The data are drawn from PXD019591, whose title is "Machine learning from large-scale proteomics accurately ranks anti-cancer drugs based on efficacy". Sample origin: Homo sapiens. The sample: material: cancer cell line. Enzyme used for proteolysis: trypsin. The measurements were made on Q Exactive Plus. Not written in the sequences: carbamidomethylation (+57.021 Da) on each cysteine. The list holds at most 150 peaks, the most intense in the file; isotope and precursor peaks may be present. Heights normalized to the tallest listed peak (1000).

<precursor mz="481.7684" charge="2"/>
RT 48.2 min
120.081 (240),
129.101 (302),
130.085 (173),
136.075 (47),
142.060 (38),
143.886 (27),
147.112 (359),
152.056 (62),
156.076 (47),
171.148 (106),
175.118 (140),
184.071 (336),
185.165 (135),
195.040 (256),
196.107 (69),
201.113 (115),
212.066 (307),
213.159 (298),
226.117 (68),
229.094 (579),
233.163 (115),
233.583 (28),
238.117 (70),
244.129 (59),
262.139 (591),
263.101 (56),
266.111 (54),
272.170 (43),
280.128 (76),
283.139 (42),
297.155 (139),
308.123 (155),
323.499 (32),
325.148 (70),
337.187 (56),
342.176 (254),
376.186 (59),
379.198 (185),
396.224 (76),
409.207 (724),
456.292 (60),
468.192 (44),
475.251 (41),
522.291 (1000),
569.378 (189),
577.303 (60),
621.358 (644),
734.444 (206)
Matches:
- NNLVLFDK (confidence 0.99)
Molecular formula: C44H71N11O13 | Calculated mass: 961.5233 Da | Error: -1.1 ppm | Bond coverage: 6 of 7 | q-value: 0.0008 | Source protein: Small ribosomal subunit protein eS25 (RPS25, P62851) | Location: 45-52 | Organism: Homo sapiens | Precursor neutral mass: 961.522 Da | Residues the ladder does not order: none
Marked peaks: imm. F = 120.081 | y1-H2O = 129.101 | y1-NH3 = 130.085 | y1 = 147.112 | internal LV-CO = 185.165 | b2-NH3 = 212.066 | internal LV = 213.159 | b2 = 229.094 | y2-H2O = 244.129 | y2 = 262.139 | internal FD = 263.101 | b3-NH3 = 325.148 | b3 = 342.176 | internal LFD = 376.186 | y3 = 409.207 | internal VLFD = 475.251 | y4 = 522.291 | y5 = 621.358 | y6 = 734.444